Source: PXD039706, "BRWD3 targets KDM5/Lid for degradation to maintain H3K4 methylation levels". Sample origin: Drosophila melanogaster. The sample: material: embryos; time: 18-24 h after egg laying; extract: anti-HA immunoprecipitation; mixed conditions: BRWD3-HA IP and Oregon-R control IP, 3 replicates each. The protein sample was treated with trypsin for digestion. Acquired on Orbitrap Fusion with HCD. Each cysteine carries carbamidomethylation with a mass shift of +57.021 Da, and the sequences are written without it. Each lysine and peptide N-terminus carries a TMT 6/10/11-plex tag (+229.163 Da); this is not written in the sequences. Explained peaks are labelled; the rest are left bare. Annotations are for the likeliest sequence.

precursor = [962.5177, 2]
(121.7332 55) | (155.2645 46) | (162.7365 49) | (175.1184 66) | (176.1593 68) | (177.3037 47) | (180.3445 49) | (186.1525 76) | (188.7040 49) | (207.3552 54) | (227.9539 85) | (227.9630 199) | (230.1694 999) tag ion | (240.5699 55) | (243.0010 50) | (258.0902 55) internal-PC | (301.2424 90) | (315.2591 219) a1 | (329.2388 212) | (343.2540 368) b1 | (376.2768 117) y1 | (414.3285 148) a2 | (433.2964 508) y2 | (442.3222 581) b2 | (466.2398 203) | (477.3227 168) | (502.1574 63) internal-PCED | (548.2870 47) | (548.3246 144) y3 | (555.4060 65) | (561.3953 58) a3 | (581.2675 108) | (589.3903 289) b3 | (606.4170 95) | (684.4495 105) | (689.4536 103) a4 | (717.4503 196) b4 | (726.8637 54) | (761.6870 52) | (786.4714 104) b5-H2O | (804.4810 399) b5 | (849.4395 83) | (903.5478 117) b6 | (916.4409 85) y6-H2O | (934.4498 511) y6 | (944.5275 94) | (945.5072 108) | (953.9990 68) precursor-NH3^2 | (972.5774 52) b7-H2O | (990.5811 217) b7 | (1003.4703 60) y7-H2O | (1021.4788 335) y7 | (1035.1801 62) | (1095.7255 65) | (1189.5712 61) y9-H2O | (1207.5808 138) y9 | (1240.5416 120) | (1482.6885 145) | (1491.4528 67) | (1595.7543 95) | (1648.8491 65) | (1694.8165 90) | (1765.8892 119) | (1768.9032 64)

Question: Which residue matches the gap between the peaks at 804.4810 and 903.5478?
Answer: The spacing of 99.0668 matches valine (V), whose residue mass is 99.0684.

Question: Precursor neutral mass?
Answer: Taking the proton mass 1.00728 off the m/z and then multiplying by 2 gives 1923.021 Da.

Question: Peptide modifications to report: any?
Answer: Nope.

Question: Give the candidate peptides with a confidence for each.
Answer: LVFQSVSPCEDGK (very strong, 99%)

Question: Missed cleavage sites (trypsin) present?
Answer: No missed cleavages.

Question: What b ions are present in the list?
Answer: b1, b2, b3, b4, b5, b6 and b7.

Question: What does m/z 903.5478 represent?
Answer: m/z 903.5478 is assigned as b6, that is, the first 6 residues (LVFQSV), charge 1+.